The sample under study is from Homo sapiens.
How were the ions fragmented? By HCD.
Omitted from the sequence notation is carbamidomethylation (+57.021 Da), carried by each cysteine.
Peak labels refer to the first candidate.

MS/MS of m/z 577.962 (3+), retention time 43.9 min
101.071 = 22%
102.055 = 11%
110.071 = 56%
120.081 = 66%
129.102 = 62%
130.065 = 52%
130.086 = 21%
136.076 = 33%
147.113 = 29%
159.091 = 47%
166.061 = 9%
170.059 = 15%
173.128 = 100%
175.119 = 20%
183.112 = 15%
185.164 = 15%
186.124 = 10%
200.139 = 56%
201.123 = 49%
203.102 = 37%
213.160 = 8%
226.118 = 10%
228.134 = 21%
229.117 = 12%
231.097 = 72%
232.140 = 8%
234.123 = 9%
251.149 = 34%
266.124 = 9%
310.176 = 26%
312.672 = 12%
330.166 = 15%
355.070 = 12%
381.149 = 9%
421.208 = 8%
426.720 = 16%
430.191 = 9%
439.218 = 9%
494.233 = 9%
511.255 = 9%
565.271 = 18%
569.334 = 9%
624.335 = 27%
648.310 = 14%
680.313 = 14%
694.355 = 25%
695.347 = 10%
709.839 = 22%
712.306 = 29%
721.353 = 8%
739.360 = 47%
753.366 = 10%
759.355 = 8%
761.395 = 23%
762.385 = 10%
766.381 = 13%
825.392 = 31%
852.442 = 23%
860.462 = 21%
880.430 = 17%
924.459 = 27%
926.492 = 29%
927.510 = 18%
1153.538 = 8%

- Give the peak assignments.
  * 101.071 = Q immonium
* 102.055 = E immonium
* 110.071 = H immonium
* 129.102 = y1-H2O
* 130.086 = y1-NH3
* 136.076 = Y immonium
* 147.113 = y1
* 159.091 = W immonium
* 173.128 = a2
* 183.112 = b2-H2O
* 185.164 = VL-CO internal
* 186.124 = GK internal
* 201.123 = b2
* 213.160 = VL internal
* 229.117 = LN[Deamidated] internal
* 251.149 = LH internal
* 266.124 = HQ internal
* 310.176 = y2
* 312.672 = y5^2+
* 381.149 = HQD internal
* 421.208 = y3-H2O
* 430.191 = N[Deamidated]GKE internal
* 439.218 = y3
* 494.233 = LHQD internal
* 511.255 = y8-NH3^2+
* 624.335 = y5
* 694.355 = b6
* 709.839 = y11^2+
* 721.353 = y6-H2O
* 739.360 = y6
* 766.381 = y12^2+
* 852.442 = y7
* 880.430 = b7

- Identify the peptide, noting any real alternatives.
  TVLHQDWLN[Deamidated]GKEYK
Match confidence: confident, 99%

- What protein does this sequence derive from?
  Immunoglobulin gamma-1 heavy chain (P0DOX5), residues 309 to 322; the same sequence is also encoded elsewhere (other genes: 3).

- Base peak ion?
  For m/z 173.128, the assignment is a2: the first 2 residues (TV), charge 1+, minus CO.